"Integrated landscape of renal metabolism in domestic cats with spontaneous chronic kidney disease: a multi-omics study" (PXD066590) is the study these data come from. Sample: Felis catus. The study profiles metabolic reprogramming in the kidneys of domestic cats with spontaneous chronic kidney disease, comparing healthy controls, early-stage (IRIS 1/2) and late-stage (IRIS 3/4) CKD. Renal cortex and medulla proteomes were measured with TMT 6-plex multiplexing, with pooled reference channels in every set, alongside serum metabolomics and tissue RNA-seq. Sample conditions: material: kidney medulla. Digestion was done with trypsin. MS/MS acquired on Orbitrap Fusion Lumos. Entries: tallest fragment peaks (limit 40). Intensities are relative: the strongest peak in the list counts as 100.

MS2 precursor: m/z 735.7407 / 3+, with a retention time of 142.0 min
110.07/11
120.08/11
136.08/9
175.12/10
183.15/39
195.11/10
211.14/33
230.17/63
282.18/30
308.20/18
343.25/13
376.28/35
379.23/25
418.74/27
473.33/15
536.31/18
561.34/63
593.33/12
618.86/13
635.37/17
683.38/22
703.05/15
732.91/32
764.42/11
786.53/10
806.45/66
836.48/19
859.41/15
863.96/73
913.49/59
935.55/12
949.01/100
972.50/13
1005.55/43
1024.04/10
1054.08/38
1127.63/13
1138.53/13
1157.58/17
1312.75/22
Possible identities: {"(+229.16)-HQLVEVIGQLEESLPER": "90%"}
Backbone bonds with an ion: 6 of 16
Protein: IF rod domain-containing protein (SYNM, A0ABI7WH75)
Taxon: Felis catus
Neutral mass: 2204.200 Da
Marked peaks: 175.12 = y1, 859.41 = y7, 972.50 = y8, 1157.58 = y10, 836.48 = b5, 418.74 = b5²⁺, 935.55 = b6, 110.07 = H immonium, 230.17 = whole tag